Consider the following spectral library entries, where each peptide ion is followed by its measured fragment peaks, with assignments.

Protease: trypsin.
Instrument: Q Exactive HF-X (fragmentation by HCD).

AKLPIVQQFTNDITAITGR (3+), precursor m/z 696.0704
111.046   6
113.062   4
120.083   7 "immonium F"
129.104   12
131.072   7
133.088   100
135.092   3
137.062   4
155.072   6
175.099   6
177.115   33
183.152   5
185.168   11
195.125   5
199.099   5
199.183   4
200.142   11 "b2"
201.126   3
211.147   5
213.163   6
215.143   3
221.142   7
228.137   4
229.122   3
232.144   4 "y2"
239.152   7
243.124   5
244.167   4
283.179   7
287.153   6
295.217   3 "b3-H2O"
300.161   3
300.931   8
313.228   6 "b3"
327.206   6
328.189   7
331.180   4
333.191   9 "y3"
371.234   7
375.207   3
376.196   4
415.260   4
419.234   3
446.279   10 "y4"
447.275   3
459.286   3
517.317   15 "y5"
523.363   4 "b5"
562.305   5
618.365   41 "y6"
622.438   4 "b6"
666.324   5
691.352   7
731.452   9 "y7"
765.401   4
804.436   11
846.478   5 "y8"
917.527   5
960.529   7 "y9"
992.524   5
1061.574   5 "y10"
1064.606   4
1179.620   10
1355.750   3 "b12"
Match confidence: 99%

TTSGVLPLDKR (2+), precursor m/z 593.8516
102.057   7
108.160   2
110.073   3
129.104   8
130.088   9
136.078   4
147.115   4
157.099   5
175.110   9 "a2"
175.122   8 "y1"
185.095   5 "b2-H2O"
185.167   100
186.127   4
197.131   10
201.126   5
203.105   10 "b2"
213.163   66
214.122   10
215.142   16
225.126   7
229.121   14
237.126   5
242.153   2
243.137   13
244.134   6
265.122   3
272.129   4 "b3-H2O"
289.166   13
301.652   13
303.218   21 "y2"
329.150   3 "b4-H2O"
334.118   2
342.207   45
347.161   3 "b4"
354.170   3
372.181   6
410.211   4
418.240   4
427.295   3
428.225   4
446.232   4 "b5"
455.292   5
471.251   6
492.802   9 "y9 2+"
505.241   4
541.307   3 "b6-H2O"
543.329   3 "y10 2+"
584.292   3
585.268   7
602.297   99
628.386   30 "y5"
659.393   6
713.330   7
731.341   38
741.471   16 "y6"
758.464   4
840.545   3 "y7"
844.427   34
873.436   5
897.564   7 "y8"
955.459   8
973.472   64
984.597   18 "y9"
1072.542   8
Match confidence: 99%

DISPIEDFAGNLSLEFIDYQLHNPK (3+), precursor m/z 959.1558
120.083   21 "immonium F"
129.104   35 "y1-H2O"
147.115   15 "y1"
157.099   12 "internal SP-CO"
181.099   12
183.152   66 "internal PI-CO"
185.094   17 "internal SP"
199.110   12
201.126   100 "a2"
211.147   34 "internal PI"
218.153   12
229.121   58 "b2"
230.153   30
244.169   32 "y2"
298.180   15 "internal ISP"
300.938   10
316.155   20 "b3"
340.191   26 "internal PIE"
343.239   24
358.212   30 "y3"
390.241   29
413.208   11 "b4"
427.225   11 "internal SPIE"
455.220   28 "internal PIED"
489.311   11
495.274   20 "y4"
542.252   12
608.358   17 "y5"
655.314   10
716.427   17
716.929   30
731.439   10
732.444   11
854.111   27 "y22 3+"
859.491   17
860.503   18
883.451   16
888.033   17
899.488   19 "y7"
944.498   24 "y16 2+"
972.586   12
973.589   21
980.016   23 "y17 2+"
1014.514   34 "y8"
1053.553   19 "y18 2+"
1111.072   19 "y19 2+"
1111.567   31 "y19 2+ isotope"
1112.053   15
1119.658   12
1120.660   28
1121.662   30
1127.601   21 "y9"
1167.604   11
1175.592   33 "y20 2+"
1184.649   19
1274.670   22 "y10"
1280.665   14 "y22 2+"
1403.714   18 "y11"
1431.848   19
1432.848   28
1442.797   12
1576.905   14
1577.910   16
1603.827   13 "y13"
Match confidence: 99%